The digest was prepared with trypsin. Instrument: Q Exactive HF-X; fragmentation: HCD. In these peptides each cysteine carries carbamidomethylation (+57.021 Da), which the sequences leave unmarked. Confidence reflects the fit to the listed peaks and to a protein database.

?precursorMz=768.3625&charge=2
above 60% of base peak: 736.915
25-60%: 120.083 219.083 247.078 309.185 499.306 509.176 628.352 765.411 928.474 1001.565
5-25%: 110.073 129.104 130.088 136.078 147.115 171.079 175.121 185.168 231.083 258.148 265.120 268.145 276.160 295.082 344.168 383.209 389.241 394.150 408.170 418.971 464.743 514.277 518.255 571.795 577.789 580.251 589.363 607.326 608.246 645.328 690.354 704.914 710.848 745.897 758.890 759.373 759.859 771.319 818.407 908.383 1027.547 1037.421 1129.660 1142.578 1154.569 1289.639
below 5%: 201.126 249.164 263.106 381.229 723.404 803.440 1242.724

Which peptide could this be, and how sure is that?
DMFDVYHEPINR (confidence 99%)

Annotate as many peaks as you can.
imm. H 110.073
imm. F 120.083
imm. Y 136.078
y1+ 175.121
a2+ 219.083
b2+ 247.078
internal-FD 263.106
y6++ 383.209
b3+ 394.150
y7++ 464.743
y4+ 499.306
b4+ 509.176
y8++ 514.277
y9++ 571.795
a5+ 580.251
b5+ 608.246
y5+ 628.352
y10++ 645.328
y11++ 710.848
y6+ 765.411
b6+ 771.319
b7+ 908.383
y7+ 928.474
y8+ 1027.547
b8+ 1037.421
y9+ 1142.578
y10+ 1289.639
Probable second peptide in the scan: M(ox)M(ox)IKPSIDSLLEK (2+), giving y1+ 147.115, y2+ 276.160, b2+ 295.082, b3+ 408.170, y5+ 589.363, y9+ 1001.565, y10+ 1129.660